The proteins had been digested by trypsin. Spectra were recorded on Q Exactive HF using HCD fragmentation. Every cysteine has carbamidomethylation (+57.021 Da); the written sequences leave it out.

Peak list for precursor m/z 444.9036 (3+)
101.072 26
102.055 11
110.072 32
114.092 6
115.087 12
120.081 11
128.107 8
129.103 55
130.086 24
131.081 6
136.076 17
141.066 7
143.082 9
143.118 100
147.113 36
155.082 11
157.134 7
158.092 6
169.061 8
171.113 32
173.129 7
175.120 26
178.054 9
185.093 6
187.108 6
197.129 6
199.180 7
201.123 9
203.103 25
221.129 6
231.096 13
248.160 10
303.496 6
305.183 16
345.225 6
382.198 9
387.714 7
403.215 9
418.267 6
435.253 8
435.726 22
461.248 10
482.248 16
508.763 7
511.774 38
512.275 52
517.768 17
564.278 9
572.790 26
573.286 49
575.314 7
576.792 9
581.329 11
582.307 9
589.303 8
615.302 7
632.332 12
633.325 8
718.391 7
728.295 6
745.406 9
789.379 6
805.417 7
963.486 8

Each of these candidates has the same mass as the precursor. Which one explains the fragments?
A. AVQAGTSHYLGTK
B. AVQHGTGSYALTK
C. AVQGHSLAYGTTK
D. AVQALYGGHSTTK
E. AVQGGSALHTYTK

Best fit: A
b and y ion matches: 13 for A, 4 for B, 4 for C, 6 for D and 5 for E.

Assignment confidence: 99%
Fragment assignments:
143.118 a2
129.103 y1-H2O
573.286 y11-NH3++
147.113 y1
171.113 b2
110.072 imm H
572.790 y11-H2O++
101.072 imm Q
130.086 y1-NH3
136.076 imm Y
517.768 y10++
305.183 y3
482.248 y9++
581.329 y5
248.160 y2
201.123 y4-NH3++
403.215 y7++
963.486 y9
718.391 y6
508.763 y10-H2O++
805.417 y7
615.302 b7
418.267 y4